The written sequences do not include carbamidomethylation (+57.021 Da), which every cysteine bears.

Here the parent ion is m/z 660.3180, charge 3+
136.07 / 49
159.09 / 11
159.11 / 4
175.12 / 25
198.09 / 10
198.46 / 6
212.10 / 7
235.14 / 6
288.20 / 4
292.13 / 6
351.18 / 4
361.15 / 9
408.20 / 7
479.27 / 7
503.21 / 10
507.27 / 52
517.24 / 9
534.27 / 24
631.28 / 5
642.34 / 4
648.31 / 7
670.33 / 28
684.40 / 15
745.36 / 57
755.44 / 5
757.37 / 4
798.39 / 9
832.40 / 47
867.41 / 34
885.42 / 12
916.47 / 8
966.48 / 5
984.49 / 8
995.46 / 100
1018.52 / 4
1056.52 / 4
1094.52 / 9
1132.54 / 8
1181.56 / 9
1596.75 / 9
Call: HNVGVYQSVYSPNPFDR
Conf.: 99%
Modifications: none
Calculated mass: 1977.9333 Da
Mass error: -0.6 ppm
Share of listed intensity explained: 74%
Bonds covered: 12 of 16
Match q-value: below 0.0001
Protein: Adducin related protein (G4V7X9)
Protein positions: 640-656
Taxon: Schistosoma mansoni
Peak assignments:
mz,ion
175.12,y1
534.27,y4
648.31,y5
745.36,y6
832.40,y7
995.46,y8
1094.52,y9
1181.56,y10
351.18,b3
408.20,b4
507.27,b5
670.33,b6
798.39,b7
885.42,b8
984.49,b9
517.24,y4-NH3
631.28,y5-NH3
867.41,b8-H2O
966.48,b9-H2O
479.27,a5
642.34,a6
212.10,internal-PN
292.13,internal-YQ

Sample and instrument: The sample was sourced from Schistosoma mansoni. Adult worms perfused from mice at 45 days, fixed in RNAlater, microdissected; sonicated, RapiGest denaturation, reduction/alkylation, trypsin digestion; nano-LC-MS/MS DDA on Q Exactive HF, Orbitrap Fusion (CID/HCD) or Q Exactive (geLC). Peptides were generated by digestion with trypsin.